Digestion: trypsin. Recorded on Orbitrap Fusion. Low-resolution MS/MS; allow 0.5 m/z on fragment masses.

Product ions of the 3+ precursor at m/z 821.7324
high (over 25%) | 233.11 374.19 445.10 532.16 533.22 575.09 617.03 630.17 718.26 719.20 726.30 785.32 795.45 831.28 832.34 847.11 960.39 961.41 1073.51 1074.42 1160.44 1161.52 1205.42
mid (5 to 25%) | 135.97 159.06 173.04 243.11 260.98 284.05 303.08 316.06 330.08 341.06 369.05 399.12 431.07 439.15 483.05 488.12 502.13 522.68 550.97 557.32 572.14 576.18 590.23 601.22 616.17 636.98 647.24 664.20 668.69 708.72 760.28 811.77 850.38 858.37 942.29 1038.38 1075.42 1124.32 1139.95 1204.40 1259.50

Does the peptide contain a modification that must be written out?
Yes, the following: oxidation on M1.

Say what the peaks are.
303.08 y3 | 374.19 y4 | 445.10 y5 | 532.16 y6 | 718.26 y7 | 831.28 y8 | 960.39 y9 | 1073.51 y10 | 1160.44 y11 | 1259.50 y12 | 630.17 y12²⁺ | 1038.38 y20²⁺ | 260.98 b2 | 575.09 b5 | 760.28 b7 | 847.11 b8 | 1204.40 b11 | 233.11 a2 | 942.29 b9-H2O or y9-H2O | 159.06 imm. W | 961.41 y9+i

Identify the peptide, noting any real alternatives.
1. M[+15.9949]LQADGQSLEDVSLELWSAAAGR | 0.99

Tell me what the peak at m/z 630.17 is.
You are looking at y12²⁺ at m/z 630.17, which corresponds to the last 12 residues (VSLELWSAAAGR), charge 2+.